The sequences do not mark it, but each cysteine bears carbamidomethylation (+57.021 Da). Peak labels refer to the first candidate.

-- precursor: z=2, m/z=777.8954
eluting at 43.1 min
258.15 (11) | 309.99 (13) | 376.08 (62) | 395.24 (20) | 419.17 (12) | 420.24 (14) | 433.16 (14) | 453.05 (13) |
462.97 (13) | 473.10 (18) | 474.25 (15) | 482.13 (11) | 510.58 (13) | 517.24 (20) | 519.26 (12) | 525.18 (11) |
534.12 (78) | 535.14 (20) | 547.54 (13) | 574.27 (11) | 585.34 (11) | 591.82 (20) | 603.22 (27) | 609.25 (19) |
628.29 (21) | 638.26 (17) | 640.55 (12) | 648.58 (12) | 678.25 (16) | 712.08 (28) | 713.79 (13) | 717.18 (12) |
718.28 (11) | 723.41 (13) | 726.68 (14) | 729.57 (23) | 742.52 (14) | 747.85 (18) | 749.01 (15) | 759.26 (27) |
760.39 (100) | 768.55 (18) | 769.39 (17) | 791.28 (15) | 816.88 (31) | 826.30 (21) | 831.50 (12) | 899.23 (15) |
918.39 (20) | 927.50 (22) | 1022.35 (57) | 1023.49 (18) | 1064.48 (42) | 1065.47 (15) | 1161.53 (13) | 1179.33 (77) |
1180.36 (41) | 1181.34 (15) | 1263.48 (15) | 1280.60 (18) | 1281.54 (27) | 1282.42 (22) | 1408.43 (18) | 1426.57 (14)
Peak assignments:
- y2-NH3, 258.15
- y3, 376.08
- y4-H2O, 473.10
- b5-NH3, 482.13
- b6, 628.29
- y5, 638.26
- y7, 826.30
- y8, 927.50
- b10, 1064.48
- b10 iso1, 1065.47
- b11-H2O, 1161.53
- b11, 1179.33
- b11 iso1, 1180.36
- b12-NH3, 1263.48
- b12, 1280.60
- y12-H2O, 1281.54
- y12-H2O iso1, 1282.42
- b13, 1408.43
Rank 1: RVGSVETSTFDTQK
ID confidence: very strong, 99%
Modifications: none; Molecular formula: C65H107N19O25; Theoretical neutral mass: 1553.7686 Da; Source protein: Intermembrane transport protein PqiB (pqiB, P43671); Position in protein: 182-195; Organism: Escherichia coli; Specificity: one end was not made by the enzyme

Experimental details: Material from Escherichia coli was analysed. Conditions of this sample: material: cells. Proteins were proteolysed with trypsin. The instrument was LTQ Orbitrap Elite, and the fragmentation method was CID. Fragment m/z values are accurate only to about 0.5.